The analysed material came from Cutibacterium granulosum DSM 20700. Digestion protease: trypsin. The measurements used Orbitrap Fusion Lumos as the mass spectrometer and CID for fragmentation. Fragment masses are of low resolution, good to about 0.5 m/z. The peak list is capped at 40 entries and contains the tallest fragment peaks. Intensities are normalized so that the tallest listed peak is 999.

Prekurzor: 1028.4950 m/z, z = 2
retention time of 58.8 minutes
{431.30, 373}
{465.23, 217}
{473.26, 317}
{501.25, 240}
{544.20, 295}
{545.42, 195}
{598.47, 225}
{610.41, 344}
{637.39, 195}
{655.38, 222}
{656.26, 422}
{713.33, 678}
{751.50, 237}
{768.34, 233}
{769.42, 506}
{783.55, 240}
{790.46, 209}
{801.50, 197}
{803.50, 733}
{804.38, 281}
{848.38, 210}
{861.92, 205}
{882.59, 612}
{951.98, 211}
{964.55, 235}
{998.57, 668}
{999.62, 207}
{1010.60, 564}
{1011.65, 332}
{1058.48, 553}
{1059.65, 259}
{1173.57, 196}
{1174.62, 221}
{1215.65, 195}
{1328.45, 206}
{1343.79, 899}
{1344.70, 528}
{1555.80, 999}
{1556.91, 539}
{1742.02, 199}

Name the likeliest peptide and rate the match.
KGEWPDGLDEQAWAGLQR (firm, 99%)

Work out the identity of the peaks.
y4 = 473.26; b4 = 501.25; y5 = 544.20; b5 = 598.47; b6 = 713.33; y7-H2O or b14-H2O^2 = 783.55; y7 = 801.50; y17^2 = 964.55; b9 = 998.57; b9 M+1 = 999.62; y9 = 1058.48; y9 M+1 = 1059.65; y10 = 1173.57; y12 = 1343.79; y12 M+1 = 1344.70; y14 = 1555.80; y14 M+1 = 1556.91; y15 = 1742.02